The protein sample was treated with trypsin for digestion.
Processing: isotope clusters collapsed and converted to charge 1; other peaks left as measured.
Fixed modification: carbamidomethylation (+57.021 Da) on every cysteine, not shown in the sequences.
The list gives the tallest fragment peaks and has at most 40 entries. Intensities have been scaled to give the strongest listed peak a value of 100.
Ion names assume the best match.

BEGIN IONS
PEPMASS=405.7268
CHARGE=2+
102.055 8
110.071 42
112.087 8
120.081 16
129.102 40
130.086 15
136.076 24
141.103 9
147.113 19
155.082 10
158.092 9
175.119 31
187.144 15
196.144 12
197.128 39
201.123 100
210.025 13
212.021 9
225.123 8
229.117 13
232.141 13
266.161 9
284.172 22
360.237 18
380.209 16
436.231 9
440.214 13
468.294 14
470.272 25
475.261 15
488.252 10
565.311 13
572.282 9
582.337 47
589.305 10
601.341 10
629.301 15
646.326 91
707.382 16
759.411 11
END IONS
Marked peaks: 175.119 [y1]; 468.294 [y4]; 582.337 [y5]; 229.117 [b2]; 440.214 [b4]; 158.092 [y1-NH3]; 565.311 [y5-NH3]; 201.123 [a2]; 112.087 [immonium R-NH3]
Match: DLNPVPR (probable, 95%)
Modified residues: none
Molecular formula: C35H59N11O11
Theoretical neutral mass: 809.4396 Da
Error: -0.6 ppm
Intensity explained: 30%
Backbone bonds with an ion: 4 of 6
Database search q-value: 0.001
Observed mass: 809.439 Da
Residues the ladder does not order: D1-L2, V5-P6